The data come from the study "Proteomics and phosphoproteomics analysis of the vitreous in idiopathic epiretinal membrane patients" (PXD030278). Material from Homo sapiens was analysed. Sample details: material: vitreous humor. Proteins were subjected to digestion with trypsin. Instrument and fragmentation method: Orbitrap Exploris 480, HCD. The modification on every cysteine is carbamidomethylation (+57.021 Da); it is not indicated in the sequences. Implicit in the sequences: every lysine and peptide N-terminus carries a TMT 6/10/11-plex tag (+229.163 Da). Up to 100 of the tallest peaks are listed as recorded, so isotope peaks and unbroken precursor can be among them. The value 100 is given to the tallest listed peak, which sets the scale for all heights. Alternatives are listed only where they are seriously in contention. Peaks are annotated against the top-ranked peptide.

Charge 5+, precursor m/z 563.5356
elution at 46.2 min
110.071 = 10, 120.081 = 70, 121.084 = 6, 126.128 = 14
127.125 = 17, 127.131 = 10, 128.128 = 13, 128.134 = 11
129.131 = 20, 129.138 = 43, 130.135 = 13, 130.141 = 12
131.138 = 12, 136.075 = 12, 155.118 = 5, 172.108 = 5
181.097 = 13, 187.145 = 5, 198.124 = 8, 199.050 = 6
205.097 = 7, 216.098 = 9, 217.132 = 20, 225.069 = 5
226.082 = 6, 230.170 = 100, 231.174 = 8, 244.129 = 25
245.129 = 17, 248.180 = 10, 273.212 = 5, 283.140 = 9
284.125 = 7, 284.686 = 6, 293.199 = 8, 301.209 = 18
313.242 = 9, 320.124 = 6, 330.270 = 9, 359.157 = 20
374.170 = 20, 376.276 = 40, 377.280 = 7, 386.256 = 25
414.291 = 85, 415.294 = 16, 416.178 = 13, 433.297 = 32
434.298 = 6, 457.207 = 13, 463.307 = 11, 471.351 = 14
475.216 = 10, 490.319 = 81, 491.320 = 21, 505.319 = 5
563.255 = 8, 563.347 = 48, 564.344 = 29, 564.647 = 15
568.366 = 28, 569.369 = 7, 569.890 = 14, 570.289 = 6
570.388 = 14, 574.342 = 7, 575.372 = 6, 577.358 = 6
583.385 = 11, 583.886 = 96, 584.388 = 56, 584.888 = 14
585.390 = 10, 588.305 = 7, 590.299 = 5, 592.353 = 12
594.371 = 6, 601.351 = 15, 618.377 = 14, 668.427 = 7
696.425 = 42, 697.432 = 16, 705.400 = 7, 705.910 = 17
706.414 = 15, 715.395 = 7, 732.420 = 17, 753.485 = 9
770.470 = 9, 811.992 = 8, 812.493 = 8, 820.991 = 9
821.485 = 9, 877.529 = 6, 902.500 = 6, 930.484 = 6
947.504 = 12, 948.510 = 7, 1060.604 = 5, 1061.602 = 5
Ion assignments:
- immonium F, 120.081
- immonium F 13C, 121.084
- tag reporter, 126.128
- tag reporter, 127.125
- tag reporter, 127.131
- tag reporter, 128.128
- tag reporter, 128.134
- tag reporter, 129.131
- tag reporter, 129.138
- tag reporter, 130.135
- tag reporter, 130.141
- tag reporter, 131.138
- internal-SQ, 216.098
- internal-PF-28, 217.132
- cleaved tag, 230.170
- cleaved tag 13C, 231.174
- internal-PF, 245.129
- a1, 273.212
- internal-PGQ, 283.140
- b1, 301.209
- internal-PFE, 374.170
- y1, 376.276
- y1 13C, 377.280
- b2, 414.291
- b2 13C, 415.294
- y2, 433.297
- y2 13C, 434.298
- internal-LK, 471.351
- internal-PFET, 475.216
- y3, 490.319
- y3 13C, 491.320
- b4, 568.366
- b4 13C, 569.369
- b7-17(2+), 575.372
- b7(2+), 583.886
- b7(2+) 13C, 584.388
- b7(2+) 13C2, 584.888
- b7(2+) 13C3, 585.390
- internal-PFETL, 588.305
- y4-17, 601.351
- y4, 618.377
- a5, 668.427
- b5, 696.425
- b5 13C, 697.432
- y5-17, 715.395
- y5, 732.420
- internal-PGQLK, 753.485
- b10(2+), 770.470
- b11-18(2+), 811.992
- b11-18(2+) 13C, 812.493
- b11(2+), 820.991
- b12(2+), 877.529
- y7-17, 930.484
- y7, 947.504
- y7 13C, 948.510
- y8, 1060.604
- y8 13C, 1061.602
Candidates, best first: {"ALPGQLKPFETLLSQNQGGK": "high"}
Calculated monoisotopic mass: 2812.6419 Da
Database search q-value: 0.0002
Source protein: Glutathione S-transferase P (GSTP1, P09211)
Location: 122-141
Species: Homo sapiens
Neutral mass: 2812.642 Da